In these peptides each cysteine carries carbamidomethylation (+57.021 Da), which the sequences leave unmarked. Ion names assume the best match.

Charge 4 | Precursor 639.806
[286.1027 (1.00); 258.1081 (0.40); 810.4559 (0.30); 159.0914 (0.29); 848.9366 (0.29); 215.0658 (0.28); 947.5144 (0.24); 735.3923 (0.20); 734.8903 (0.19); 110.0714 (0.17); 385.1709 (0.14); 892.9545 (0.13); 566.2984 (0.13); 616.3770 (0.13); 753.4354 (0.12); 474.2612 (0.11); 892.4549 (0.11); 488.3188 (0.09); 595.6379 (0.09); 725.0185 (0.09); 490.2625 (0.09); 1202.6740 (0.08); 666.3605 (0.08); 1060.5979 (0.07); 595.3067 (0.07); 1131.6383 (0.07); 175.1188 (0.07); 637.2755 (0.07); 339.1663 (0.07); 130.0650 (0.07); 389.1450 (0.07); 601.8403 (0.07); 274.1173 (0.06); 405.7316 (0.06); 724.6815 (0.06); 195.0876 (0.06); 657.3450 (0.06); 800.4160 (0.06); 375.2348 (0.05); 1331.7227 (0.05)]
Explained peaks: 175.1188 (y1 +R), 375.2348 (y3 +SL), 488.3188 (y4 +L), 616.3770 (y5 +Q), 753.4354 (y6 +H), 810.4559 (y7 +G), 405.7316 (y7^2), 947.5144 (y8 +H), 474.2612 (y8^2), 1060.5979 (y9 +I), 1131.6383 (y10 +A), 1202.6740 (y11 +A), 601.8403 (y11^2), 1331.7227 (y12 +E), 666.3605 (y12^2), 734.8903 (y13^2 +H), 490.2625 (y13^3), 800.4160 (y14^2 +M), 848.9366 (y15^2 +P), 566.2984 (y15^3), 892.4549 (y16^2 +S), 595.3067 (y16^3), 724.6815 (y19^3 +SDW), 215.0658 (b2 +[+42.0106]-GD), 286.1027 (b3 +A), 385.1709 (b4 +V), 258.1081 (a3), 195.0876 (internal HG), 274.1173 (internal WS), 389.1450 (internal SDW), 637.2755 (internal PMHEAA), 110.0714 (imm(H)), 159.0914 (imm(W)), 595.6379 (y16^3 iso1), 725.0185 (y19^3 iso1), 735.3923 (y13^2 iso1), 892.9545 (y16^2 iso1)
Putative peptide: [+42.0106]-GDAVSDWSPMHEAAIHGHQLSLR, 99%
Mods: acetylation on the N-terminus | Calculated monoisotopic mass: 2555.1976 Da | Backbone bonds with an ion: 18 of 22 | Organism: Homo sapiens

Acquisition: The sample is from Homo sapiens. Fragmentation technique: HCD.